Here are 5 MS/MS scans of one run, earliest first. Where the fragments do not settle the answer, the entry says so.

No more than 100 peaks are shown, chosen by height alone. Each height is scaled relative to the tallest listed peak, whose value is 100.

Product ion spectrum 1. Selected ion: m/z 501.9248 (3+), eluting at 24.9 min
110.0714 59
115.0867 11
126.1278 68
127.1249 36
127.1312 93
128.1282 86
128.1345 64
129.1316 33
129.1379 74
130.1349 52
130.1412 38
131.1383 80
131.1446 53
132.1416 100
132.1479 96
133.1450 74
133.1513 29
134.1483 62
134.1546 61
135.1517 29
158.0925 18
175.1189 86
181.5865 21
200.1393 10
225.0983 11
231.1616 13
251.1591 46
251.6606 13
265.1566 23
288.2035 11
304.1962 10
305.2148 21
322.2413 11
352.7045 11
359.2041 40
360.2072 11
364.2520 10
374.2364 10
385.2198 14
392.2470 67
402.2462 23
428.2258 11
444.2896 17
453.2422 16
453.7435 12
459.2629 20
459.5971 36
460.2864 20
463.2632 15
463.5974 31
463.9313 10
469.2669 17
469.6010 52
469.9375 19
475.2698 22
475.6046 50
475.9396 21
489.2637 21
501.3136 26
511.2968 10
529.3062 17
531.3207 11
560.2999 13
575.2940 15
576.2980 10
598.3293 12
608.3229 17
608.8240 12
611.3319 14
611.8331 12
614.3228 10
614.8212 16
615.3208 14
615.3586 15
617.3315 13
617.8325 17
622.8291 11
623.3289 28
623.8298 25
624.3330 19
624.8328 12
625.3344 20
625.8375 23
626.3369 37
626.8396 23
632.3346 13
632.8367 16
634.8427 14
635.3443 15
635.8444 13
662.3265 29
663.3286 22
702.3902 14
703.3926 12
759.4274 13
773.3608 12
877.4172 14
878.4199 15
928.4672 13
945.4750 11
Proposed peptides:
1. [TMTpro]-RSS[Phospho]SSNVNIR - 0.60
2. [TMTpro]-RSSS[Phospho]SNVNIR - 0.35
3. [TMTpro]-RS[Phospho]SSSNVNIR - 0.05
Ion assignments, assuming the first: 175.1189 [y1], 288.2035 [y2], 402.2462 [y3], 251.1591 [y4++], 615.3586 [y5], 702.3902 [y6], 231.1616 [b1++], 158.0925 [y1-NH3], 385.2198 [y3-NH3], 598.3293 [y5-NH3], 945.4750 [y9-H3PO4], 531.3207 [b2-NH3], 352.7045 [b4-H3PO4++], 453.2422 [b6-H3PO4++], 469.2669 [precursor-H3PO4+++], 305.2148 [cleaved tag], 126.1278 [tag reporter], 127.1249 [tag reporter], 127.1312 [tag reporter], 128.1282 [tag reporter], 128.1345 [tag reporter], 129.1316 [tag reporter], 129.1379 [tag reporter], 130.1349 [tag reporter], 130.1412 [tag reporter], 131.1383 [tag reporter], 131.1446 [tag reporter], 132.1416 [tag reporter], 132.1479 [tag reporter], 133.1450 [tag reporter], 133.1513 [tag reporter], 134.1483 [tag reporter], 134.1546 [tag reporter], 135.1517 [tag reporter], 251.6606 [y4++ iso1], 453.7435 [b6-H3PO4++ iso1], 703.3926 [y6 iso1]

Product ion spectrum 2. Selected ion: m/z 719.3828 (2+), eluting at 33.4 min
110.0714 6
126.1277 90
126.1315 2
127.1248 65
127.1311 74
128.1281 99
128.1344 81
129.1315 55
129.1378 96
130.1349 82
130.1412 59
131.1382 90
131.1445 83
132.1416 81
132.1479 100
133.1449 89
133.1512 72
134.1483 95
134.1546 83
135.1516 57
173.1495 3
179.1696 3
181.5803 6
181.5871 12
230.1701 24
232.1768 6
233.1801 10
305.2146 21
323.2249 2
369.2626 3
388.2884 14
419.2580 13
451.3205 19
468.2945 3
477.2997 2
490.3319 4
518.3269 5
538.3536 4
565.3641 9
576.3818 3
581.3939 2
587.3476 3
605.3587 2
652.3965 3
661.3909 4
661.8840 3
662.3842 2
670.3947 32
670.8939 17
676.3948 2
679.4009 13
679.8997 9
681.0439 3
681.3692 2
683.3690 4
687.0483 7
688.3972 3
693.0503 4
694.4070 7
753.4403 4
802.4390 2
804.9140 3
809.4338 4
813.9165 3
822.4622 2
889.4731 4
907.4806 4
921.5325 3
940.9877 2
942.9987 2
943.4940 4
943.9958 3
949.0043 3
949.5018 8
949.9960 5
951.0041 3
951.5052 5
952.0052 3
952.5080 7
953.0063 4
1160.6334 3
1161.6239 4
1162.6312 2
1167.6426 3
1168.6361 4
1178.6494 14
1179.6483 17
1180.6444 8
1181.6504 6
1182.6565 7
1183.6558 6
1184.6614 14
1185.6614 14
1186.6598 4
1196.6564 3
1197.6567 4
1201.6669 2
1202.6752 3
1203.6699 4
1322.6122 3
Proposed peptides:
1. [TMTpro]-NVS[Phospho]TNSK[TMTpro] - 0.55
2. [TMTpro]-NVST[Phospho]NSK[TMTpro] - 0.40
Ion assignments, assuming the first: 451.3205 [y1], 538.3536 [y2], 652.3965 [y3], 753.4403 [y4], 419.2580 [b1], 518.3269 [b2], 822.4622 [y5-H3PO4], 921.5325 [y6-H3PO4], 587.3476 [b3-H3PO4], 688.3972 [b4-H3PO4], 802.4390 [b5-H3PO4], 889.4731 [b6-H3PO4], 490.3319 [a2], 670.3947 [precursor-H3PO4++], 305.2146 [cleaved tag], 126.1277 [tag reporter], 126.1315 [tag reporter], 127.1248 [tag reporter], 127.1311 [tag reporter], 128.1281 [tag reporter], 128.1344 [tag reporter], 129.1315 [tag reporter], 129.1378 [tag reporter], 130.1349 [tag reporter], 130.1412 [tag reporter], 131.1382 [tag reporter], 131.1445 [tag reporter], 132.1416 [tag reporter], 132.1479 [tag reporter], 133.1449 [tag reporter], 133.1512 [tag reporter], 134.1483 [tag reporter], 134.1546 [tag reporter], 135.1516 [tag reporter], 670.8939 [precursor-H3PO4++ iso1]

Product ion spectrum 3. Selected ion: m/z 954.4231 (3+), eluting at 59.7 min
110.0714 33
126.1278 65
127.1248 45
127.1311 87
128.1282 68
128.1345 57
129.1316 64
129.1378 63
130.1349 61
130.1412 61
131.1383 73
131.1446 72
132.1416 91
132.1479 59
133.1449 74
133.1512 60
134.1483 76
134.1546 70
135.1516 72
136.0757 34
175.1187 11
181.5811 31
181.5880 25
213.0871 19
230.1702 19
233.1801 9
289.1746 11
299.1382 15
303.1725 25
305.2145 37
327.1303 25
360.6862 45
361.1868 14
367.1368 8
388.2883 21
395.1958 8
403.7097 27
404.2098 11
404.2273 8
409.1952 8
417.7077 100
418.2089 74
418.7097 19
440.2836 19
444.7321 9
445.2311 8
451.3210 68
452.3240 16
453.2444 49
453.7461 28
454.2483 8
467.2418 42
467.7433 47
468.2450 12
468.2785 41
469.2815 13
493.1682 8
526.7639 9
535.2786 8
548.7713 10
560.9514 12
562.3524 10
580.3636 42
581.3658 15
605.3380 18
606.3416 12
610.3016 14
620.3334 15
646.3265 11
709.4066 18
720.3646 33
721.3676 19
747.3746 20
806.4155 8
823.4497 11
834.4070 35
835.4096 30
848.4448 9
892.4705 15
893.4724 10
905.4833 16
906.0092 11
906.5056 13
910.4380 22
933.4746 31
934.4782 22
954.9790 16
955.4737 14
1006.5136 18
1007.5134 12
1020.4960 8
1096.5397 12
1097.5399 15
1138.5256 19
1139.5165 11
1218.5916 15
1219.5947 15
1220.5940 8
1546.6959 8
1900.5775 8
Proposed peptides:
1. [TMTpro]-YHDNVYYNGDPDNS[Phospho]NEEK[TMTpro] - 0.99
Theoretical neutral mass: 2860.2474 Da
Precursor error: +0.0 ppm
Explained intensity: 82%
Ion assignments: 451.3210 [y1], 580.3636 [y2], 709.4066 [y3], 823.4497 [y4], 468.2785 [b1], 605.3380 [b2], 303.1725 [b2++], 720.3646 [b3], 360.6862 [b3++], 834.4070 [b4], 417.7077 [b4++], 933.4746 [b5], 467.2418 [b5++], 1096.5397 [b6], 548.7713 [b6++], 562.3524 [y2-H2O], 806.4155 [y4-NH3], 892.4705 [y5-H3PO4], 1006.5136 [y6-H3PO4], 1218.5916 [y8-H3PO4], 409.1952 [b4-NH3++], 440.2836 [a1], 905.4833 [a5], 213.0871 [internal-DP], 327.1303 [internal-PDN], 367.1368 [internal-HDN], 110.0714 [immonium H], 136.0757 [immonium Y], 305.2145 [cleaved tag], 126.1278 [tag reporter], 127.1248 [tag reporter], 127.1311 [tag reporter], 128.1282 [tag reporter], 128.1345 [tag reporter], 129.1316 [tag reporter], 129.1378 [tag reporter], 130.1349 [tag reporter], 130.1412 [tag reporter], 131.1383 [tag reporter], 131.1446 [tag reporter], 132.1416 [tag reporter], 132.1479 [tag reporter], 133.1449 [tag reporter], 133.1512 [tag reporter], 134.1483 [tag reporter], 134.1546 [tag reporter], 135.1516 [tag reporter], 361.1868 [b3++ iso1], 418.2089 [b4++ iso1], 418.7097 [b4++ iso2], 452.3240 [y1 iso1], 467.7433 [b5++ iso1], 468.2450 [b5++ iso2], 469.2815 [b1 iso1], 581.3658 [y2 iso1], 606.3416 [b2 iso1], 721.3676 [b3 iso1], 835.4096 [b4 iso1], 893.4724 [y5-H3PO4 iso1], 934.4782 [b5 iso1], 1007.5134 [y6-H3PO4 iso1], 1097.5399 [b6 iso1], 1219.5947 [y8-H3PO4 iso1], 1220.5940 [y8-H3PO4 iso2]

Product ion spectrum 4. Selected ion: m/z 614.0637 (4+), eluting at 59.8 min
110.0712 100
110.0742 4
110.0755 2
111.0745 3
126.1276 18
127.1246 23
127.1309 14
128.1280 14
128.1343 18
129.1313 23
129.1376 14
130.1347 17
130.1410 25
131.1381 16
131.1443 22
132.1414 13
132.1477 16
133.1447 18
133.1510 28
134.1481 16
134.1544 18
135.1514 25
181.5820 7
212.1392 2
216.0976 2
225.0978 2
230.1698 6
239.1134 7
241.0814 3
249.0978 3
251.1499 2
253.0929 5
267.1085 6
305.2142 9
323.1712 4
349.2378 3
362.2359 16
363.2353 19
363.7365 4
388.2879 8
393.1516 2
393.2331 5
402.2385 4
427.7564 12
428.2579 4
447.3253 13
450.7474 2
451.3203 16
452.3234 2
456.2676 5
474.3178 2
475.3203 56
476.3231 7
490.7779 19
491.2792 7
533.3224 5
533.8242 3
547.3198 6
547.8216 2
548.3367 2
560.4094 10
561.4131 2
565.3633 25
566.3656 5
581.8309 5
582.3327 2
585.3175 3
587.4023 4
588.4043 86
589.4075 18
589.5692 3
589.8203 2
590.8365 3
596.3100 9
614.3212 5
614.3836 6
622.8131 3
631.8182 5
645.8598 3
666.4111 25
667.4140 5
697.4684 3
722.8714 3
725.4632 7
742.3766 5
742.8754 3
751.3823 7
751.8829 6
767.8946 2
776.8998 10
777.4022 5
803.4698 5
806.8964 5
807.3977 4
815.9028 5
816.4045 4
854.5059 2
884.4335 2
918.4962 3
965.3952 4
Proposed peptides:
1. [TMTpro]-GLLHEGS[Phospho]LSQEDHTNK[TMTpro] - 0.99
Theoretical neutral mass: 2452.2245 Da
Precursor error: +0.5 ppm
Explained intensity: 90%
Ion assignments: 451.3203 [y1], 565.3633 [y2], 666.4111 [y3], 803.4698 [y4], 402.2385 [y4++], 918.4962 [y5], 631.8182 [y8++], 362.2359 [b1], 475.3203 [b2], 588.4043 [b3], 725.4632 [b4], 363.2353 [b4++], 854.5059 [b5], 427.7564 [b5++], 456.2676 [b6++], 596.3100 [b8++], 548.3367 [y2-NH3], 393.2331 [y4-H2O++], 450.7474 [y5-H2O++], 622.8131 [y8-H2O++], 722.8714 [y10-H3PO4++], 751.3823 [y11-H3PO4++], 815.9028 [y12-H3PO4++], 884.4335 [y13-H3PO4++], 490.7779 [b7-H3PO4++], 547.3198 [b8-H3PO4++], 590.8365 [b9-H3PO4++], 776.8998 [b12-H3PO4++], 447.3253 [a2], 560.4094 [a3], 697.4684 [a4], 589.5692 [precursor-H3PO4++++], 216.0976 [internal-SQ], 225.0978 [internal-DH-CO], 239.1134 [internal-HT], 249.0978 [internal-HE-H2O], 251.1499 [internal-LH], 253.0929 [internal-DH], 267.1085 [internal-HE], 110.0712 [immonium H], 305.2142 [cleaved tag], 126.1276 [tag reporter], 127.1246 [tag reporter], 127.1309 [tag reporter], 128.1280 [tag reporter], 128.1343 [tag reporter], 129.1313 [tag reporter], 129.1376 [tag reporter], 130.1347 [tag reporter], 130.1410 [tag reporter], 131.1381 [tag reporter], 131.1443 [tag reporter], 132.1414 [tag reporter], 132.1477 [tag reporter], 133.1447 [tag reporter], 133.1510 [tag reporter], 134.1481 [tag reporter], 134.1544 [tag reporter], 135.1514 [tag reporter], 111.0745 [immonium H iso1], 363.7365 [b4++ iso1], 428.2579 [b5++ iso1], 452.3234 [y1 iso1], 476.3231 [b2 iso1], 491.2792 [b7-H3PO4++ iso1], 547.8216 [b8-H3PO4++ iso1], 561.4131 [a3 iso1], 566.3656 [y2 iso1], 589.4075 [b3 iso1], 589.8203 [precursor-H3PO4++++ iso1], 667.4140 [y3 iso1], 751.8829 [y11-H3PO4++ iso1], 777.4022 [b12-H3PO4++ iso1], 816.4045 [y12-H3PO4++ iso1]

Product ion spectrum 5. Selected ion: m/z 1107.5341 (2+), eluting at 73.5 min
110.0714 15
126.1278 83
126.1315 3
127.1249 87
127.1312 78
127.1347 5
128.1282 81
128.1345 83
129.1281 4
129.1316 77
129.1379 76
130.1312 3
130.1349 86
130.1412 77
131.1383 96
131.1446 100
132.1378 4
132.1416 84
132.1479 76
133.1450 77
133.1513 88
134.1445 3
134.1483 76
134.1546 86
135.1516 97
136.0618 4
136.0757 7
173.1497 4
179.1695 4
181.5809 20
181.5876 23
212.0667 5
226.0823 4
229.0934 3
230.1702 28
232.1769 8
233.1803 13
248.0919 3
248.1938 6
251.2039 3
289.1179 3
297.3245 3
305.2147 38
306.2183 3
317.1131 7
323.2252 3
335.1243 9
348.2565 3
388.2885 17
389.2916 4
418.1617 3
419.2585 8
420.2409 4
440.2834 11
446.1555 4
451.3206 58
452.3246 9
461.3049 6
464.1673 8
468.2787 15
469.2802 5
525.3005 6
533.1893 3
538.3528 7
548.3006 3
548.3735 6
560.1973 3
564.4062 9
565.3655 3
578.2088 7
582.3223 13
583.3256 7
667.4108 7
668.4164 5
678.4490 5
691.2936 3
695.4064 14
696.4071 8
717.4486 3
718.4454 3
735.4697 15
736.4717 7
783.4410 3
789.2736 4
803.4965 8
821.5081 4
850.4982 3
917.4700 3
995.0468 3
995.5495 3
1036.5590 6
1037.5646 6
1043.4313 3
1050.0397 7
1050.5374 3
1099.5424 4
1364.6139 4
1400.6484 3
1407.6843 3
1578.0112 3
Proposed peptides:
1. [TMTpro]-YGGIS[Phospho]SNDGEDGNIK[TMTpro] - 0.55
2. [TMTpro]-YGGISS[Phospho]NDGEDGNIK[TMTpro] - 0.40
Ion assignments, assuming the first: 451.3206 [y1], 564.4062 [y2], 678.4490 [y3], 735.4697 [y4], 850.4982 [y5], 1036.5590 [y7], 468.2787 [b1], 525.3005 [b2], 582.3223 [b3], 695.4064 [b4], 718.4454 [y4-NH3], 440.2834 [a1], 667.4108 [a4], 136.0757 [immonium Y], 305.2147 [cleaved tag], 126.1278 [tag reporter], 126.1315 [tag reporter], 127.1249 [tag reporter], 127.1312 [tag reporter], 127.1347 [tag reporter], 128.1282 [tag reporter], 128.1345 [tag reporter], 129.1281 [tag reporter], 129.1316 [tag reporter], 129.1379 [tag reporter], 130.1312 [tag reporter], 130.1349 [tag reporter], 130.1412 [tag reporter], 131.1383 [tag reporter], 131.1446 [tag reporter], 132.1378 [tag reporter], 132.1416 [tag reporter], 132.1479 [tag reporter], 133.1450 [tag reporter], 133.1513 [tag reporter], 134.1445 [tag reporter], 134.1483 [tag reporter], 134.1546 [tag reporter], 135.1516 [tag reporter], 306.2183 [cleaved tag iso1], 452.3246 [y1 iso1], 469.2802 [b1 iso1], 583.3256 [b3 iso1], 668.4164 [a4 iso1], 696.4071 [b4 iso1], 736.4717 [y4 iso1], 1037.5646 [y7 iso1]

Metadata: The material is from Plasmodium falciparum 3D7. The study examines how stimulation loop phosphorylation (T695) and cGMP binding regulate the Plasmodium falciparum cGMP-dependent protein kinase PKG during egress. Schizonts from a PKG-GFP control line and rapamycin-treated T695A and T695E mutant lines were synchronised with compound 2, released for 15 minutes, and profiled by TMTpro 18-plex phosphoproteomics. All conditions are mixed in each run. Sample details: strain: 3D7; material: schizonts; treatment: compound 2 for 2 h then washout for 15 min; extract: phosphopeptides (SMOAC TiO2 and Fe-NTA), high pH reversed-phase fraction; tmt mix: PKG-GFP control, pkg T695A and pkg T695E lines (rapamycin treated), 3 biological x 2 technical replicates; fraction: 4. Enzymatic digestion was performed using trypsin. Instrument: Orbitrap Eclipse; fragmentation: HCD.